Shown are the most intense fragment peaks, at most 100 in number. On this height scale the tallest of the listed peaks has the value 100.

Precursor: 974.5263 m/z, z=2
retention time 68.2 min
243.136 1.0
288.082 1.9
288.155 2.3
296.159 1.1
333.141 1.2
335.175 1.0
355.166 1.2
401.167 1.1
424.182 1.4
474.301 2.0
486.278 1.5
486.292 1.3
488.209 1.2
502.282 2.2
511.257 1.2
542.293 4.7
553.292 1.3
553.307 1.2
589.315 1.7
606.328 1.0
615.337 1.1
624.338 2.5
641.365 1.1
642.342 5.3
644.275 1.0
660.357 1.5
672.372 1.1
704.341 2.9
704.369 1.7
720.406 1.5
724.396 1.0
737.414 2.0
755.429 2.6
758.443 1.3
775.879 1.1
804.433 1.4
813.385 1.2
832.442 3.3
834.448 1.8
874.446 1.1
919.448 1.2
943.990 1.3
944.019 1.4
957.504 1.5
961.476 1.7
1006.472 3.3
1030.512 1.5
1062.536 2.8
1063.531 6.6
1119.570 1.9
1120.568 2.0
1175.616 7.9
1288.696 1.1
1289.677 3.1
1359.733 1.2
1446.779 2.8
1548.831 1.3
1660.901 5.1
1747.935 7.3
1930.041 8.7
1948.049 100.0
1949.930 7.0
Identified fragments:
704.34 → y6
832.44 → y7 +K
961.48 → y8 +E
1062.54 → y9 +T
1175.62 → y10 +L
1288.70 → y11 +L
1446.78 → y13 +SA
1660.90 → y15 +IT
1747.94 → y16 +S
288.16 → b3 +SIS
502.28 → b5 +IT
589.32 → b6 +S
660.36 → b7 +A
1359.73 → b13
642.34 → b7-H2O
755.43 → b8-H2O
1948.05 → prec
Sequences that fit:
1. SISITSALLTEKDAELEK	99%
Elemental formula: C84H146N20O32 | Calculated mass: 1947.0412 Da | Precursor error: -1.6 ppm | Cleavages seen: 11 of 17 | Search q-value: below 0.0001 | Protein: CAP-Gly domain-containing linker protein 1 (CLIP1, P30622) | Protein positions: 1234-1251 | Protein's organism: Homo sapiens | Stretches of unproven order: S1-I2, I4-T5, A14-K18

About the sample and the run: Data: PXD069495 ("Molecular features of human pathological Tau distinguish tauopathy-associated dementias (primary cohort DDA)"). Species of origin: Homo sapiens. The sample: material: cerebral cortex; clinical group: Alzheimer disease; extract: sarkosyl-insoluble fraction. The digestion used trypsin. Run on timsTOF Pro.